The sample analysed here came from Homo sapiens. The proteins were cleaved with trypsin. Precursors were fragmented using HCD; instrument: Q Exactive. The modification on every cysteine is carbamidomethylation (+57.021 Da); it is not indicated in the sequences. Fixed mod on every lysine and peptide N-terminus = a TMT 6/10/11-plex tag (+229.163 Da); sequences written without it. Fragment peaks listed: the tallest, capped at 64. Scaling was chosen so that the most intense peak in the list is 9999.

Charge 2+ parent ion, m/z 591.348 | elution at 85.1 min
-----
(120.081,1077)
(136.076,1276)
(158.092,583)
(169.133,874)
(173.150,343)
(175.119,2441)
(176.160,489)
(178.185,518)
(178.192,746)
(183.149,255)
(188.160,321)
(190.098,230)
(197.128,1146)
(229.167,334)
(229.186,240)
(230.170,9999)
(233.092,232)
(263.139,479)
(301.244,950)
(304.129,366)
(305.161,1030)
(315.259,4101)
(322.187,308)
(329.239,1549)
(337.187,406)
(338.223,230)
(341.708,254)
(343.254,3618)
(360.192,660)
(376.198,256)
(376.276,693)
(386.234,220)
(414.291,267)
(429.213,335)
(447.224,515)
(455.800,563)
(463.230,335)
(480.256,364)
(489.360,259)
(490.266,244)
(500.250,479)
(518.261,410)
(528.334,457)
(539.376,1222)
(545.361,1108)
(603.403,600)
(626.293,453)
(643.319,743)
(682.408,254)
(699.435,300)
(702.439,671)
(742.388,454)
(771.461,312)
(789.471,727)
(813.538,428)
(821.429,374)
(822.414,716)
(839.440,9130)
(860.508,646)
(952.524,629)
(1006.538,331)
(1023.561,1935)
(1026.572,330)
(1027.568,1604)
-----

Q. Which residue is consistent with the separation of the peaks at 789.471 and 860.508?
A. A gap of 71.037 fits alanine (A), residue mass 71.037.

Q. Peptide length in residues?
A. 8 residues long.

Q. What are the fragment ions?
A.
175.119: y1 +R
322.187: y2 +F
480.256: y4 +SA
643.319: y5 +Y
742.388: y6 +V
839.440: y7 +P
343.254: b1 +I
539.376: b3 +PV
702.439: b4 +Y
789.471: b5 +S
860.508: b6 +A
158.092: y1-NH3
305.161: y2-NH3
376.198: y3-NH3
463.230: y4-NH3
626.293: y5-NH3
821.429: y7-H2O
822.414: y7-NH3
771.461: b5-H2O
315.259: a1
169.133: int(PV-CO)
197.128: int(PV)
263.139: int(VY)
360.192: int(PVY)
447.224: int(PVYS)
518.261: int(PVYSA)
120.081: immonium F
136.076: immonium Y
230.170: intact tag

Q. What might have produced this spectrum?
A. IPVYSAFR
P(correct): 0.99

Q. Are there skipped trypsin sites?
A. Zero.

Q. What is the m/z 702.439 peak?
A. It is b4 at m/z 702.439: the first 4 residues (IPVY), charge 1+.

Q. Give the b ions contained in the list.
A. b1, b3, b4, b5 and b6.

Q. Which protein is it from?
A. Endonuclease domain-containing 1 protein (ENDOD1, O94919), residues 75 to 82.